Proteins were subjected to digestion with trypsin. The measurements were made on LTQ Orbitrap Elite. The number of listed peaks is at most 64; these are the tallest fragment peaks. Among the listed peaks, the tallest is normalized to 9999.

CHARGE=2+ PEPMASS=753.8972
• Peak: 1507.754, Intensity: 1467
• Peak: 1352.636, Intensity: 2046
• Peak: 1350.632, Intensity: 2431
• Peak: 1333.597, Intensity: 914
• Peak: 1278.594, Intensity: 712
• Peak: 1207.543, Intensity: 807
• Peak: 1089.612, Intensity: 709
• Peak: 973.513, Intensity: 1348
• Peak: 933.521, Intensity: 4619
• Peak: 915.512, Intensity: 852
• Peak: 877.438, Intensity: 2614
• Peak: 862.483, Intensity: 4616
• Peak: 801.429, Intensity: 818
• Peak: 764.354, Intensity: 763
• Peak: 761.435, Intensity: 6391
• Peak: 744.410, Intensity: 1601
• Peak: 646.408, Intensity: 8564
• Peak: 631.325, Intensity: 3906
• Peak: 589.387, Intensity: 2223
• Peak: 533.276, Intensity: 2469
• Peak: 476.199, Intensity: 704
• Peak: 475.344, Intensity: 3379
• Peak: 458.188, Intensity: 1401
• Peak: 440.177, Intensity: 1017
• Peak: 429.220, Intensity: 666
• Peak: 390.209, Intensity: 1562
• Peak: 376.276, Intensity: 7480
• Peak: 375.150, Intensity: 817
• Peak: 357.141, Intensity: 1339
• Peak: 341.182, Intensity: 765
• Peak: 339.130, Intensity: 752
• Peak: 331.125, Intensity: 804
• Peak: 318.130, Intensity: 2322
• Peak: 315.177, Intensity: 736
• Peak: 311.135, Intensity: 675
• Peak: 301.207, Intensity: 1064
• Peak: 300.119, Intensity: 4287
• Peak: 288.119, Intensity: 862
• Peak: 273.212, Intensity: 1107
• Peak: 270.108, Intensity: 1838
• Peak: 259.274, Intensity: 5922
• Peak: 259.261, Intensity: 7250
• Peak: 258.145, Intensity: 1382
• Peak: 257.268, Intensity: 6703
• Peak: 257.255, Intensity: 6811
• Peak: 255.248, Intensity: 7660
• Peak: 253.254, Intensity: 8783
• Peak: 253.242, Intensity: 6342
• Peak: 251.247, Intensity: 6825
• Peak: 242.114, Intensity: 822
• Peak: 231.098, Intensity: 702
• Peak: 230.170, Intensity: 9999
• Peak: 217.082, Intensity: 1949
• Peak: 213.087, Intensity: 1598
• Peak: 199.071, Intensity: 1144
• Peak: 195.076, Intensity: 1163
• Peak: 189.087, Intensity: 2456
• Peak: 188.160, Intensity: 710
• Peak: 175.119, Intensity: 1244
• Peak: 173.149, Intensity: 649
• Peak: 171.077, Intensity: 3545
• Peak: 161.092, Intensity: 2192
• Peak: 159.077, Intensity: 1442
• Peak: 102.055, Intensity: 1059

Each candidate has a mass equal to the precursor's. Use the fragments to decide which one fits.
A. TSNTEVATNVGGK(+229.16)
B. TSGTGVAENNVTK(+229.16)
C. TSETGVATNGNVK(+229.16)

Chosen: C (TSETGVATNGNVK(+229.16)). Matches (b and y ions) = 3 for A, 3 for B and 7 for C.

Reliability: very strong, 98%
Marked peaks: 376.276 [y1], 475.344 [y2], 589.387 [y3], 646.408 [y4], 189.087 [b2], 318.130 [b3], 476.199 [b5], 915.512 [y7-NH3], 171.077 [b2-H2O], 300.119 [b3-H2O], 458.188 [b5-H2O], 161.092 [a2], 258.145 [int(TGV)], 270.108 [int(ETG-H2O)], 288.119 [int(ETG)], 375.150 [int(SETG)], 102.055 [imm E], 230.170 [whole tag]